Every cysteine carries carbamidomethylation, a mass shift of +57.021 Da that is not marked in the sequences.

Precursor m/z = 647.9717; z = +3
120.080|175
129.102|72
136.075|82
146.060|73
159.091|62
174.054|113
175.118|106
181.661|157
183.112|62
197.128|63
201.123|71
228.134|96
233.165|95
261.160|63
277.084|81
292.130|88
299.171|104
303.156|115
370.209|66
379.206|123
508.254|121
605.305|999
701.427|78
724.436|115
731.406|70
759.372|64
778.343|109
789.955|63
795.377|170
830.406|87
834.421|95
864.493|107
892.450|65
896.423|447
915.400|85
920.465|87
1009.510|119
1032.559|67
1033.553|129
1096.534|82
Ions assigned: 175.118 y1, 379.206 y3, 508.254 y4, 605.305 y5, 303.156 y5++, 795.377 y6, 896.423 y7, 1009.510 y8, 1096.534 y9, 228.134 b2, 299.171 b3, 370.209 b4, 778.343 y6-NH3, 915.400 b9-H2O, 183.112 int SI-H2O, 201.123 int SI, 277.084 int EM[+15.9949], 292.130 int TW[+3.9949], 120.080 Imm-F, 159.091 Imm-W
Call: LNAAAEM[+15.9949]ESITW[+3.9949]PEFGR
Est. probability: 90%
Mods: oxidation on M7 and oxidation to kynurenine on W12
Molecular formula: C84H128N22O29S
Calculated mass: 1940.8938 Da
Precursor error: -0.3 ppm
Intensity explained: 65%
Backbone bonds with an ion: 11 of 16
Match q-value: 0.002
From protein: Probable glycine dehydrogenase (decarboxylating) (gcvP, P9WN53)
Location: 500-516
Species: Mycobacterium tuberculosis
Order not fixed by the main ion series: L1-N2, A5-E8, F15-G16

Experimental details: This one is from Mycobacterium tuberculosis H37Rv. Protease: trypsin. The spectra were recorded on Orbitrap Eclipse.